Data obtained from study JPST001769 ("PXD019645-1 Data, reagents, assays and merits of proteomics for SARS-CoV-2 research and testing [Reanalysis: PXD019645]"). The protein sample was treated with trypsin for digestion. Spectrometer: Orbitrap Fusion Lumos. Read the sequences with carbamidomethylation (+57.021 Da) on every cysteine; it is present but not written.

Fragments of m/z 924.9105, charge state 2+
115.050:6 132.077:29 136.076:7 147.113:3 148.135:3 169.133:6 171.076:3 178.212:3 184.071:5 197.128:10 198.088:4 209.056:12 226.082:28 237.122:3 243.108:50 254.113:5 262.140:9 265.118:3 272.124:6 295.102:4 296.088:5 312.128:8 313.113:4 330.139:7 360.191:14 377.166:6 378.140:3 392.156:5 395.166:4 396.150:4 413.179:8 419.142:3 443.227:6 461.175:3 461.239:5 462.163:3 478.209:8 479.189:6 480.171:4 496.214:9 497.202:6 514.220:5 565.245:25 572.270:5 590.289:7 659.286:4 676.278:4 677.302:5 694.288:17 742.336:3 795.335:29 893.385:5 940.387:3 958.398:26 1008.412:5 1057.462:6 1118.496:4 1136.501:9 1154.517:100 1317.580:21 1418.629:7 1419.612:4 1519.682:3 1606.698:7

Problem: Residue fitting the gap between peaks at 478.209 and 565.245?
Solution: The step is 87.036; serine (S) has residue mass 87.032 and matches it.

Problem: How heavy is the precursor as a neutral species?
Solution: Applying (m/z − 1.00728) × 2 yields 1847.806 Da.

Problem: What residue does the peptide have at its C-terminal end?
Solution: Residue: lysine (K).

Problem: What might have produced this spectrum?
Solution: {"NQSTTYPVYTESTDDK": "confident, 99%"}

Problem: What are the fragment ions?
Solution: 136.076 immonium Y | 147.113 y1 | 169.133 internal-PV-28 | 197.128 internal-PV | 226.082 b2-17 | 237.122 internal-TY-28 | 243.108 b2 | 262.140 y2 | 265.118 internal-TY | 312.128 b3-18 | 313.113 b3-17 | 330.139 b3 | 360.191 internal-YPV | 377.166 y3 | 413.179 b4-18 | 419.142 internal-STDD | 461.239 internal-TYPV | 478.209 y4 | 514.220 b5-18 | 565.245 y5 | 676.278 y6-18 | 694.288 y6 | 795.335 y7 | 940.387 y8-18 | 958.398 y8 | 1057.462 y9 | 1136.501 y10-18 | 1154.517 y10 | 1317.580 y11 | 1418.629 y12 | 1519.682 y13 | 1606.698 y14

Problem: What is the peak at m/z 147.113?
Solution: That's y1 at m/z 147.113, in other words the last residue (K), charge 1+.

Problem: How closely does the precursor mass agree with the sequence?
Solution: With a calculated m/z of 924.9103, the error comes to +0.2 ppm.

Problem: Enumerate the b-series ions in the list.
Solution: b2 and b3.

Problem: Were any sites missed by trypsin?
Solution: Zero.